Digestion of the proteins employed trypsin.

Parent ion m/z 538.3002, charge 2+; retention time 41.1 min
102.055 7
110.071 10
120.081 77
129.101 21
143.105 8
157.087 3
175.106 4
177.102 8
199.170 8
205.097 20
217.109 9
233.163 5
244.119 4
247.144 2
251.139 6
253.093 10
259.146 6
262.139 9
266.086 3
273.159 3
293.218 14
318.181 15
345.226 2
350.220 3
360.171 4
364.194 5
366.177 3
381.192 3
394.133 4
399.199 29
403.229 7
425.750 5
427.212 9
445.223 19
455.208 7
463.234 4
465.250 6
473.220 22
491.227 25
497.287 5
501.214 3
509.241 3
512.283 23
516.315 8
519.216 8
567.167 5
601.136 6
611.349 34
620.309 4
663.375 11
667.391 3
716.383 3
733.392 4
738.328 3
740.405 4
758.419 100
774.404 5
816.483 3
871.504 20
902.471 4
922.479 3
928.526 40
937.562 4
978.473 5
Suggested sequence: FGIFVLHDK
Match probability: 0.99
Not ruled out: none found
PTMs: none
Formula: C53H78N12O12
Monoisotopic mass: 1074.5862 Da
Precursor mass error: -0.3 ppm
Explained intensity: 62%
Cleavages seen: 7 of 8
Peak labels:
262.139,y2
399.199,y3
512.283,y4
611.349,y5
758.419,y6
871.504,y7
928.526,y8
205.097,b2
318.181,b3
465.250,b4
129.101,y1-H2O
381.192,y3-H2O
740.405,y6-H2O
177.102,a2
247.144,FV internal
253.093,HD internal
350.220,VLH internal
366.177,LHD internal
497.287,FVLH internal
110.071,imm(H)
120.081,imm(F)